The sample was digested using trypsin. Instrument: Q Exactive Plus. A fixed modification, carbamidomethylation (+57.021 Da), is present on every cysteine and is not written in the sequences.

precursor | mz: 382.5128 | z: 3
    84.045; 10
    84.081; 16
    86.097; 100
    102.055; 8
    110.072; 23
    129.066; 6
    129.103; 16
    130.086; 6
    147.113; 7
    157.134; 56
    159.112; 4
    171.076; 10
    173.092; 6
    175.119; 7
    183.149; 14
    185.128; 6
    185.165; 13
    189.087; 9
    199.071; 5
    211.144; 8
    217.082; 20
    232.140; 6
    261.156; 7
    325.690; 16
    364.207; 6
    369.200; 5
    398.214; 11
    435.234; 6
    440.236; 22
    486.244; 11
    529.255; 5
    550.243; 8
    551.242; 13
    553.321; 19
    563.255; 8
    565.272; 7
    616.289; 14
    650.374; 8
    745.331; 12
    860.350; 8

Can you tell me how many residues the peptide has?
Residue count: 10.

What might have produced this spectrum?
AITDESMHNK (very high, 99%)

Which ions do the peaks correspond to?
84.045 [E-H2O immonium]; 84.081 [K-NH3 immonium]; 86.097 [L/I immonium]; 102.055 [E immonium]; 110.072 [H immonium]; 129.103 [y_1-H2O]; 130.086 [y_1-NH3]; 147.113 [y_1]; 157.134 [a_2]; 185.128 [b_2]; 189.087 [TD-CO internal]; 199.071 [TD-H2O internal]; 217.082 [TD internal]; 261.156 [y_2]; 398.214 [y_3]; 529.255 [y_4]; 616.289 [y_5]; 745.331 [y_6]; 860.350 [y_7]

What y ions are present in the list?
y1, y2, y3, y4, y5, y6 and y7.

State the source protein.
Merozoite surface protein 9, putative (PBANKA_1443300, A0A509B0Y3), residues 86 to 95.

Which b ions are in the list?
b2.

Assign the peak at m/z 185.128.
At m/z 185.128 the ion is b_2, which denotes the first 2 residues (AI), charge 1+.